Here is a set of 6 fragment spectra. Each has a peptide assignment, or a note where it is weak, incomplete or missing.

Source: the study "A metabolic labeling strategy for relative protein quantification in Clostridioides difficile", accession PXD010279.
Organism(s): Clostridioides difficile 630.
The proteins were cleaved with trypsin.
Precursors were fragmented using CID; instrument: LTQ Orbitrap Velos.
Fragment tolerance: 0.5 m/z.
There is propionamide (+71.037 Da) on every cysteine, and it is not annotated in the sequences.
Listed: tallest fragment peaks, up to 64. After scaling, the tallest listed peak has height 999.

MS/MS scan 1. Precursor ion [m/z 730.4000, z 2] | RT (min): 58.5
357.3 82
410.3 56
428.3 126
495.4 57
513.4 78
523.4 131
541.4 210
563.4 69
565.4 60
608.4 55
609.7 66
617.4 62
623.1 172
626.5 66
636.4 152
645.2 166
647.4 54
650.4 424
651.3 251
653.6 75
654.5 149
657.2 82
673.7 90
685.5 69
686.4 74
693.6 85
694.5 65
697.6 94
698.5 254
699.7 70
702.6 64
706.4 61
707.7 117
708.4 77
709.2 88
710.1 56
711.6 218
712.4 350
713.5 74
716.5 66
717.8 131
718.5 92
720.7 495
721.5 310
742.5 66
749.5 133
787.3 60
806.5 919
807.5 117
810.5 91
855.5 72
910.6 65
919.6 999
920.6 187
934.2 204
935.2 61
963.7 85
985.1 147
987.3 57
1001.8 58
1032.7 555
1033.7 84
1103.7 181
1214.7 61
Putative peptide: LGAN(+0.98)AILGVSM(+15.99)AVAR
Chance of being right: 95%
Other contenders: none in contention
Error: -0.7 ppm; Order not shown by the fragments: L1-N4, M11-V13, A14-R15
Labelled peaks:
y5 563.4
y6 650.4
y7 749.5
y8 806.5
y9 919.6
y10 1032.7
y11 1103.7
b4 357.3
b5 428.3
b6 541.4
b7 654.5
b8 711.6
b9 810.5
b13 1214.7
b5-H2O 410.3
b6-H2O 523.4
b7-H2O 636.4
a6 513.4
a7 626.5
y8 isotope 807.5
y9 isotope 920.6
y10 isotope 1033.7

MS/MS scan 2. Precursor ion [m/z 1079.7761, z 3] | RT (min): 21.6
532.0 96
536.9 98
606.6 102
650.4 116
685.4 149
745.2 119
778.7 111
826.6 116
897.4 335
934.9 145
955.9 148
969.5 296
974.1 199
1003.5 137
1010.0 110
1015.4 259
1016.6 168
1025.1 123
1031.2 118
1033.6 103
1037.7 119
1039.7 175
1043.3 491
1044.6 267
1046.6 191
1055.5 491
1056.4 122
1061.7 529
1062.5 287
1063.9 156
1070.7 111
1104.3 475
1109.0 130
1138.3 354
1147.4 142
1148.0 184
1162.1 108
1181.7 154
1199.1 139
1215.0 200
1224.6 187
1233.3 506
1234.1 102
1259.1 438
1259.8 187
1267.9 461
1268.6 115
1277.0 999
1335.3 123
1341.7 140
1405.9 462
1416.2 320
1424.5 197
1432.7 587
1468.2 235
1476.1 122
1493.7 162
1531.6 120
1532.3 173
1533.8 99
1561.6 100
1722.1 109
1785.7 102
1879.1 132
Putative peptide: GDNSPTISGNSPSSN(+0.98)SSGGSSSSGGSSGGSSGGSSSSK
Chance of being right: 50%
Other contenders: GDNSPTISGN(+0.98)SPSSNSSGGSSSSGGSSGGSSGGSSSSK (confidence 25%)
The doubt is over which residue is modified.
Labelled peaks under the best match:
y11 897.4
y27^2 1104.3
y28^2 1148.0
y30^2 1233.3
y31^2 1277.0
y34^2 1432.7
y35^2 1476.1
b7 685.4
b24^2 1055.5
y25-H2O^2 1003.5
y30-H2O^2 1224.6
b24-H2O^2 1046.6
b27-H2O^2 1162.1
b36-H2O^2 1493.7

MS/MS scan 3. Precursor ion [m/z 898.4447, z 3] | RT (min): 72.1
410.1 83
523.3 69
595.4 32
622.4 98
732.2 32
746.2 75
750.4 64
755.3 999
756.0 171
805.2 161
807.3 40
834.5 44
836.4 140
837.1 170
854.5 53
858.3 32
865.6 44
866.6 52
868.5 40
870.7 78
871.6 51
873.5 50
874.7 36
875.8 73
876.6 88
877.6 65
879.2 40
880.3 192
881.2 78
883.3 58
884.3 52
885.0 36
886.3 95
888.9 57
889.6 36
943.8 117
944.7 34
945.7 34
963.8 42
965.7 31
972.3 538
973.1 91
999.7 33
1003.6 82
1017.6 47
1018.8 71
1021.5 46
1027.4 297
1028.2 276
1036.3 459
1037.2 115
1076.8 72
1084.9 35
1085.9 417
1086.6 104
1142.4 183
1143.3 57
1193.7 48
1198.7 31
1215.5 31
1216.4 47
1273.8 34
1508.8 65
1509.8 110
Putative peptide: M(+15.99)DFLVQGTIYPDVIESGHGNAATIK picked at isotope +1
Chance of being right: 30%
Other contenders: M(+15.99)DFLVQGTIYPDVIESGHGN(+0.98)AATIK (confidence 15%)
A deamidated peptide is hard to tell from a heavier isotope of the unmodified one.
Labelled peaks under the best match:
y9 868.5
y15 1508.8
y15^2 755.3
y16^2 836.4
y18^2 943.8
y19^2 972.3
y20^2 1036.3
y21^2 1085.9
y22^2 1142.4
b3 410.1
b4 523.3
b5 622.4
b6 750.4
b7 807.3
b9 1021.5
b14^2 805.2
b6-H2O 732.2
b9-H2O 1003.6
b20-H2O^2 1086.6
a8 880.3
y20-H2O^2 or y20-NH3^2 1027.4

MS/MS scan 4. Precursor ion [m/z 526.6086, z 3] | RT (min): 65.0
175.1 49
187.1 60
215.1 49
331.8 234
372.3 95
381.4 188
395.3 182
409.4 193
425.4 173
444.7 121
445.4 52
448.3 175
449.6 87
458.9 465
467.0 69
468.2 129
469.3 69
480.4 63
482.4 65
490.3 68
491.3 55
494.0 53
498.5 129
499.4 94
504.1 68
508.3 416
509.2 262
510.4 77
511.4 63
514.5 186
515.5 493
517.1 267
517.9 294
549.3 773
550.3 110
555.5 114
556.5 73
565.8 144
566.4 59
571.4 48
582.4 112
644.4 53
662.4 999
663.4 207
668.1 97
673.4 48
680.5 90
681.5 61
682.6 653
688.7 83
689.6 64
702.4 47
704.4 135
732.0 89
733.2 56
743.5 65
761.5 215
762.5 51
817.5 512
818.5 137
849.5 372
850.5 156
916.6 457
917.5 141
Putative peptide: TLDKDMLVITN(+0.98)GEK
Chance of being right: 85%
Other contenders: none in contention
Error: +1.4 ppm; Order not shown by the fragments: T1-L2, D3-M6, N11-K14
Labelled peaks:
y4 448.3
y5 549.3
y6 662.4
y6^2 331.8
y7 761.5
y7^2 381.4
y12^2 682.6
b2 215.1
b6 704.4
b7 817.5
b7^2 409.4
b8 916.6
b8^2 458.9
b9^2 515.5
b10^2 565.8
y6-H2O 644.4
y7-H2O^2 372.3
y12-H2O^2 673.4
a2 187.1
y5 isotope 550.3
y6 isotope 663.4
y7 isotope 762.5
b7 isotope 818.5
b8 isotope 917.5

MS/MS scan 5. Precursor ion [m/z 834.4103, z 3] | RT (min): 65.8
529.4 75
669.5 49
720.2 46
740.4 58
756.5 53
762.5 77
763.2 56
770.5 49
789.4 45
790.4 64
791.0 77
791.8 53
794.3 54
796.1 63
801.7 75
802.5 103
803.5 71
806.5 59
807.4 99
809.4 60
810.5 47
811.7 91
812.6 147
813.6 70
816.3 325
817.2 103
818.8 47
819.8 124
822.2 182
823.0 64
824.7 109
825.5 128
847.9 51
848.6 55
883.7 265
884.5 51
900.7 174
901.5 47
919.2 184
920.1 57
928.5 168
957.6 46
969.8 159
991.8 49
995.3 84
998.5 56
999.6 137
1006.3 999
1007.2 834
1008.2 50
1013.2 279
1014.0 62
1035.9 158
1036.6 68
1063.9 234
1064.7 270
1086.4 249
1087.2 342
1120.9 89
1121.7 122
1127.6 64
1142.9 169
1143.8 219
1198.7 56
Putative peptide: SQ(+0.98)IFSTAADNQTAVDIHVLQGER
Chance of being right: 45%
Other contenders: SQIFSTAADN(+0.98)QTAVDIHVLQGER (confidence 35%)
The doubt is over which residue is modified.
Labelled peaks under the best match:
y15^2 847.9
y16^2 883.7
y17^2 919.2
y18^2 969.8
y19^2 1013.2
y20^2 1086.4
y21^2 1142.9
b8 807.4
b10 1036.6
b8-H2O 789.4

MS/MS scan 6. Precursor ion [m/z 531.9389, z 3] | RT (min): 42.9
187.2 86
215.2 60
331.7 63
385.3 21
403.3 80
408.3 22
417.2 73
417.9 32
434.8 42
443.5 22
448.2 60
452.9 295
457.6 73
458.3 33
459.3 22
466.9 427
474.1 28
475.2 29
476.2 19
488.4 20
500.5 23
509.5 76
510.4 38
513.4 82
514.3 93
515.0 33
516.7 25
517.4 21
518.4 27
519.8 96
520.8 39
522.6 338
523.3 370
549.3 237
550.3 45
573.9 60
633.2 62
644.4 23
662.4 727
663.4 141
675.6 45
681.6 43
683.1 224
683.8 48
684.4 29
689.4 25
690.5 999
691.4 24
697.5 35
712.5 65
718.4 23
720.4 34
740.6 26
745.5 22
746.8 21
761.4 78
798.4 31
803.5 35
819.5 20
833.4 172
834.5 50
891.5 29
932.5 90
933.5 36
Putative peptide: TLDKDM(+15.99)LVITN(+0.98)GEK
Chance of being right: 95%
Other contenders: none in contention
Error: -1.2 ppm; Order not shown by the fragments: T1-L2, D3-K4, D5-M6, N11-K14
Labelled peaks:
y4 448.2
y5 549.3
y6 662.4
y7 761.4
y12^2 690.5
b2 215.2
b4 458.3
b6 720.4
b7 833.4
b7^2 417.2
b8 932.5
b8^2 466.9
b9^2 523.3
b10^2 573.9
b9-H2O^2 514.3
a2 187.2
y5 isotope 550.3
y6 isotope 663.4
b7 isotope 834.5
b8 isotope 933.5